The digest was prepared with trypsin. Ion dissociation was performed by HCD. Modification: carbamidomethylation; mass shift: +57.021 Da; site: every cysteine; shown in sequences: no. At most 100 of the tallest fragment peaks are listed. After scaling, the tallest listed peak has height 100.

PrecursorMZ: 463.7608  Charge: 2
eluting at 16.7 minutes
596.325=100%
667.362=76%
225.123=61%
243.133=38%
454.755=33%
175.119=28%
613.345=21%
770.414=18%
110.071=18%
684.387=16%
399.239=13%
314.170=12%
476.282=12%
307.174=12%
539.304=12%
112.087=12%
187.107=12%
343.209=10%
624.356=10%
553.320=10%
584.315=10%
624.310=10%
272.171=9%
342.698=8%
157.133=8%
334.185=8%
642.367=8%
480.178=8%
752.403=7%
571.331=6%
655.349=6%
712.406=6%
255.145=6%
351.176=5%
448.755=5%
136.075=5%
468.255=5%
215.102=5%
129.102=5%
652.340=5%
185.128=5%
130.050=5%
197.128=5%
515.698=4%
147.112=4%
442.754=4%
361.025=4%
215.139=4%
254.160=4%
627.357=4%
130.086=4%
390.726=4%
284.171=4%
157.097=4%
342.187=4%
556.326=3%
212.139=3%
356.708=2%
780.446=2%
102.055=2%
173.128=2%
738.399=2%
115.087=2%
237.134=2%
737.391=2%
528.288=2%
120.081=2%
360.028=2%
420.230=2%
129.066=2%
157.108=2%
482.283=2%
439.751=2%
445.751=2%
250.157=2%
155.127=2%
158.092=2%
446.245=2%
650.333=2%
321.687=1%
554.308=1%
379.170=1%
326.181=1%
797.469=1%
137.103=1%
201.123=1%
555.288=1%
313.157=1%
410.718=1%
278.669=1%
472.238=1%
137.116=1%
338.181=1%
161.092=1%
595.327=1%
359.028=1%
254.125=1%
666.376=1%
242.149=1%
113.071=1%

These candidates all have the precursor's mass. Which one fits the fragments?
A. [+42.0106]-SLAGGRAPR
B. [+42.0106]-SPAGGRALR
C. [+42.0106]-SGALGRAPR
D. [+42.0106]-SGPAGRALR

A - [+42.0106]-SLAGGRAPR. The b and y ion matches total 17 for A, 5 for B, 12 for C and 5 for D.

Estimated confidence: near certain, 99%
Ion assignments: 102.06 [a1]; 112.09 [imm. R-NH3]; 129.07 [int(AG)]; 130.05 [b1]; 157.11 [y1-H2O]; 157.13 [int(LA-CO)]; 158.09 [y1-NH3]; 175.12 [y1]; 185.13 [int(LA)]; 215.14 [a2]; 225.12 [b2-H2O]; 242.15 [int(LAG)]; 243.13 [b2]; 250.16 [y4 2+]; 254.16 [y2-H2O]; 255.15 [y2-NH3]; 272.17 [y2]; 278.67 [y5 2+]; 314.17 [b3]; 326.18 [y3-NH3]; 334.19 [y7-NH3 2+]; 342.19 [int(AGGR)]; 342.70 [y7 2+]; 343.21 [y3]; 390.73 [y8-NH3 2+]; 399.24 [y8 2+]; 454.76 [parent-H2O 2+]; 482.28 [y4-NH3]; 539.30 [y5-NH3]; 556.33 [y5]; 584.32 [b6]; 596.33 [y6-NH3]; 613.35 [y6]; 627.36 [a7]; 655.35 [b7]; 667.36 [y7-NH3]; 684.39 [y7]; 752.40 [b8]; 780.45 [y8-NH3]; 797.47 [y8]